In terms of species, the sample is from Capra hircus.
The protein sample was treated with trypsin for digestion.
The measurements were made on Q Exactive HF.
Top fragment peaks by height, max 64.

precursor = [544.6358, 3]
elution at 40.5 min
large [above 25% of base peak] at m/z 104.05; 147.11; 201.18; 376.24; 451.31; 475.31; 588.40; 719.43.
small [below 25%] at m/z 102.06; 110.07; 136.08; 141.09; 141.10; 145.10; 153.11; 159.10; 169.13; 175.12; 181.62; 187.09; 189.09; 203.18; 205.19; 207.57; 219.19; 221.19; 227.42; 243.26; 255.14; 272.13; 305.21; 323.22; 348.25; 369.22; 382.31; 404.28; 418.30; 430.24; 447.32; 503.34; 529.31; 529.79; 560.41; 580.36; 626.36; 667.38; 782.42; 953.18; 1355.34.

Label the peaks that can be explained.
475.31 is b2, 376.24 is b1, 588.40 is b3, 104.05 is imm M, 451.31 is y1, 719.43 is b4, 305.21 is intact tag, 102.06 is imm E, 447.32 is a2, 667.38 is y3, 580.36 is y2, 560.41 is a3, 782.42 is y4, 348.25 is a1

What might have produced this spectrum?
[iTRAQ8plex]-AVLMMDSEK[iTRAQ8plex] (99%)

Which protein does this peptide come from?
E3 ubiquitin-protein ligase (NEDD4, A0A452F271), residues 747 to 755.

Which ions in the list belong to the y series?
y1, y2, y3 and y4.